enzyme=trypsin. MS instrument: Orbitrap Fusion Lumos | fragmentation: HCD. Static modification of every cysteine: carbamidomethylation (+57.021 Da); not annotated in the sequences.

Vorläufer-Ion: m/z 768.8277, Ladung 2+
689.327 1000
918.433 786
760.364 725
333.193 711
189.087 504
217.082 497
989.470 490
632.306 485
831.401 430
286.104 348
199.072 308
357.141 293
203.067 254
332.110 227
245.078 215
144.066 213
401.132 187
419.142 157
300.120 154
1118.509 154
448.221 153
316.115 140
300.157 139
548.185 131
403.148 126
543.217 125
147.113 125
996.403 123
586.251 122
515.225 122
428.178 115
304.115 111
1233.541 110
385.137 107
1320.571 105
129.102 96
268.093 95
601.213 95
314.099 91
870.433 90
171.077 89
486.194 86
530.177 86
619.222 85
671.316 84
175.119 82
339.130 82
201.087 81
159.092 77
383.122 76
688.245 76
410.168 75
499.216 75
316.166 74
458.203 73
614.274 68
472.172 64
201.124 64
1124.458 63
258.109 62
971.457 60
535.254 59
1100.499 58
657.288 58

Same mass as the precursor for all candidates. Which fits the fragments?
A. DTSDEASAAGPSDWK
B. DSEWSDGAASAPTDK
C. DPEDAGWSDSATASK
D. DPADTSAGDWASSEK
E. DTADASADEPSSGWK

A fits best.

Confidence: 99%
Assigned peaks: 129.102 (y1-H2O) | 147.113 (y1) | 159.092 (imm. W) | 189.087 (a2) | 199.072 (b2-H2O) | 201.087 (internal-EA) | 203.067 (internal-SD) | 217.082 (b2) | 245.078 (internal-DE) | 286.104 (b3-H2O) | 300.120 (internal-PSD) | 304.115 (b3) | 314.099 (internal-SDE-H2O) | 316.115 (internal-DEA) | 316.166 (y2-NH3) | 332.110 (internal-SDE) | 333.193 (y2) | 357.141 (internal-GPSD) | 401.132 (b4-H2O) | 403.148 (internal-SDEA) | 419.142 (b4) | 448.221 (y3) | 530.177 (b5-H2O) | 535.254 (y4) | 548.185 (b5) | 601.213 (b6-H2O) | 619.222 (b6) | 632.306 (y5) | 671.316 (y6-H2O) | 688.245 (b7-H2O) | 689.327 (y6) | 760.364 (y7) | 831.401 (y8) | 918.433 (y9) | 971.457 (y10-H2O) | 989.470 (y10) | 1100.499 (y11-H2O) | 1118.509 (y11) | 1233.541 (y12) | 1320.571 (y13)